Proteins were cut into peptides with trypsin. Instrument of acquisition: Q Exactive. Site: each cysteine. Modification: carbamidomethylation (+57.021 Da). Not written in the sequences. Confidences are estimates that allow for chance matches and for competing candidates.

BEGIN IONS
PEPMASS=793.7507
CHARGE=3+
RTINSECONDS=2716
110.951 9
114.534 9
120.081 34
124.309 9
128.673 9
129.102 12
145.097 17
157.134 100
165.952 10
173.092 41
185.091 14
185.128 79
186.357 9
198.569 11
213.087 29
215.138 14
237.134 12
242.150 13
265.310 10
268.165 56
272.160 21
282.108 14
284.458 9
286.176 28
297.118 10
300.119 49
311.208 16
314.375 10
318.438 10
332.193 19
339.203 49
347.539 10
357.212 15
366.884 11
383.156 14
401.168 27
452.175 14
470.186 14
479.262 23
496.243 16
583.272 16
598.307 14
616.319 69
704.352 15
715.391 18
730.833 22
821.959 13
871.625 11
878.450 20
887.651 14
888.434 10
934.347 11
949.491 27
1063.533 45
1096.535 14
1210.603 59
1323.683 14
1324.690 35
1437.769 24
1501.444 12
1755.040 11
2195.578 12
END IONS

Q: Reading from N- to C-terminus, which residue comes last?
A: K, lysine.

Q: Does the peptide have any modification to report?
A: No modification to report.

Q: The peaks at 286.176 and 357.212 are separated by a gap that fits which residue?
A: Spacing 71.036 -> alanine (A), residue mass 71.037.

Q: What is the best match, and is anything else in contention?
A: ALTAVSPDSTLLFNAYVHFQGK
Confidence in the match: secure

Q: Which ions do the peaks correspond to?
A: 120.08 imm F | 129.10 y1-H2O | 145.10 int TA-CO | 157.13 a2 | 173.09 int TA | 185.09 int SP | 185.13 b2 | 213.09 int PD | 215.14 int LT | 237.13 int VH | 268.17 b3-H2O | 272.16 int TAV | 282.11 int SPD-H2O | 286.18 b3 | 300.12 int SPD | 332.19 y3 | 339.20 b4-H2O | 357.21 b4 | 401.17 int PDST | 479.26 y4 | 616.32 y5 | 715.39 y6 | 878.45 y7 | 949.49 y8 | 1063.53 y9 | 1210.60 y10 | 1323.68 y11

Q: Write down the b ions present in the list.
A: b2, b3 and b4.

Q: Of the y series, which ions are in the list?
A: y3, y4, y5, y6, y7, y8, y9, y10 and y11.